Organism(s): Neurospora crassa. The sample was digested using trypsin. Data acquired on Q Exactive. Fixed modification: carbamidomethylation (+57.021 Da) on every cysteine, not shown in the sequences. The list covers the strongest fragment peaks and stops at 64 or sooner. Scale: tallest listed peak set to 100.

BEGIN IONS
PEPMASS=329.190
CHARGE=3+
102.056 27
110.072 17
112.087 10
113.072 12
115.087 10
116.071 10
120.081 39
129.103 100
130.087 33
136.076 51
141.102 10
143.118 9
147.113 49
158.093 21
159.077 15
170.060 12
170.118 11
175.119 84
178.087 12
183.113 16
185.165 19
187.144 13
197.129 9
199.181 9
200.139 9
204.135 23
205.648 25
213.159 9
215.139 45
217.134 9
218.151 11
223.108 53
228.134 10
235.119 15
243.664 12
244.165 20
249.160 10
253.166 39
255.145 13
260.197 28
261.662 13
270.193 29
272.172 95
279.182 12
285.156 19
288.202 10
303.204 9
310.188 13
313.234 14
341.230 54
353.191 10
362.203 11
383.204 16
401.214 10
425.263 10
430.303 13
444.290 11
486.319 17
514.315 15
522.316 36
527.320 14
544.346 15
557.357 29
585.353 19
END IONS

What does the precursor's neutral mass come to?
First m/z − 1.00728, then × 3: 984.548 Da.

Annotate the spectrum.
102.056 = Imm-E, 112.087 = Imm-R-NH3, 120.081 = Imm-F, 158.093 = y(1)-NH3, 175.119 = y(1), 253.166 = b(2)-NH3, 255.145 = y(2)-NH3, 270.193 = b(2), 272.172 = y(2), 313.234 = a(3), 341.230 = b(3), 383.204 = y(3)-H2O, 401.214 = y(3), 557.357 = a(5), 585.353 = b(5)

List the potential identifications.
1. IRAPFEPR, very strong

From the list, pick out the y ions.
y1, y2 and y3.

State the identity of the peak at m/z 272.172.
The m/z 272.172 peak is y(2), meaning the last 2 residues (PR), charge 1+.

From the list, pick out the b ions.
b2, b3 and b5.

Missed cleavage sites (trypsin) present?
missed=1; after R2.